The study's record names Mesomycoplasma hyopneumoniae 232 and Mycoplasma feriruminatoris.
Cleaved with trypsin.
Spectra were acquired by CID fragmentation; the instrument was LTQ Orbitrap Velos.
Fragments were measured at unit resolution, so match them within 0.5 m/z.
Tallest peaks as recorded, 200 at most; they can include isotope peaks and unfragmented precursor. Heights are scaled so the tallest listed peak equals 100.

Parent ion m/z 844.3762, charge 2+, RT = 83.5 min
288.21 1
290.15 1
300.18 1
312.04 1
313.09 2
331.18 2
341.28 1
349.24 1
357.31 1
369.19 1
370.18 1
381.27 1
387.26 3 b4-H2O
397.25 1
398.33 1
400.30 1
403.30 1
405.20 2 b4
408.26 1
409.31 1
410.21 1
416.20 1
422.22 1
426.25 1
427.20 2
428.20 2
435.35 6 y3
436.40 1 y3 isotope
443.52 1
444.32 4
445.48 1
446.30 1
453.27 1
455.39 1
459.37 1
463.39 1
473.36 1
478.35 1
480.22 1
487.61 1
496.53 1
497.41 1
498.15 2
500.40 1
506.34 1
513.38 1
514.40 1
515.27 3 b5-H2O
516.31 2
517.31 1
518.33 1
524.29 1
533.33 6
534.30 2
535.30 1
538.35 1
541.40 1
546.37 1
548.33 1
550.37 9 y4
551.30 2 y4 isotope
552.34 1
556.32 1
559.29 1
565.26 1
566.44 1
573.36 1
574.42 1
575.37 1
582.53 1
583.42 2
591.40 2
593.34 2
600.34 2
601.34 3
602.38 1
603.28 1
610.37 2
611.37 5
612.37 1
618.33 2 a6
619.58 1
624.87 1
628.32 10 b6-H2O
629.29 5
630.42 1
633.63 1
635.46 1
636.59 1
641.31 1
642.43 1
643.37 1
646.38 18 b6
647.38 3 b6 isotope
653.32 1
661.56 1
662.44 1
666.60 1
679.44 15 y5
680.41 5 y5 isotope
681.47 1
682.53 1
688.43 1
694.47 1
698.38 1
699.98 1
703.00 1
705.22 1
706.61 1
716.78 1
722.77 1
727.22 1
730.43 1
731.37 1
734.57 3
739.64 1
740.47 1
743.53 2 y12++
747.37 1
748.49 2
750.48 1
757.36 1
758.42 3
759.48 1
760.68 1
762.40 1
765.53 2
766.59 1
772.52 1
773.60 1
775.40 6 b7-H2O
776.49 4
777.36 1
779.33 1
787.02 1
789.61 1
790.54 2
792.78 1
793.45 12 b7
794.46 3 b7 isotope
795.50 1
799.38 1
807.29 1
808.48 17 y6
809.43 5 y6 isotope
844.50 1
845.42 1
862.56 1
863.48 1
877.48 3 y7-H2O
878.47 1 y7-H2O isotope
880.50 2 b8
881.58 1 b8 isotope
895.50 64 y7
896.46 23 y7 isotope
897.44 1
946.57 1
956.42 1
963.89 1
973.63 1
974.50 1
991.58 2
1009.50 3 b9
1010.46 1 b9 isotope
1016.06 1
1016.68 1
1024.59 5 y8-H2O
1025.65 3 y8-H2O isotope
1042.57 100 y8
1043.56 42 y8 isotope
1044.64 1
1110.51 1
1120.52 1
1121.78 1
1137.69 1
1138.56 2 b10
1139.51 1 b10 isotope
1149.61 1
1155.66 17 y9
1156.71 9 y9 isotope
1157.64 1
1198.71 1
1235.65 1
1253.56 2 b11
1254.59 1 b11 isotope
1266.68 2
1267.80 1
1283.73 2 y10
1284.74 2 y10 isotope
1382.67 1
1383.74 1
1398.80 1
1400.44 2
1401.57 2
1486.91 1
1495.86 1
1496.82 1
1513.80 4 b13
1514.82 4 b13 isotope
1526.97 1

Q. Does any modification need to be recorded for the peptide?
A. No, none to report.

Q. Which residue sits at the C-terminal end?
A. Arginine, R.

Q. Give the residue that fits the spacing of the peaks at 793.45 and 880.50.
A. They sit 87.05 apart, and that matches serine (S) (residue mass 87.03).

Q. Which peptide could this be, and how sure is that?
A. {"SDSDQIFSEEDFIR": 0.99}

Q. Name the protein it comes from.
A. PB1 domain-containing protein (mhp683, Q5ZZM4, Mesomycoplasma hyopneumoniae), residues 63 to 76.

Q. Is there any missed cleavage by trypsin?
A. None.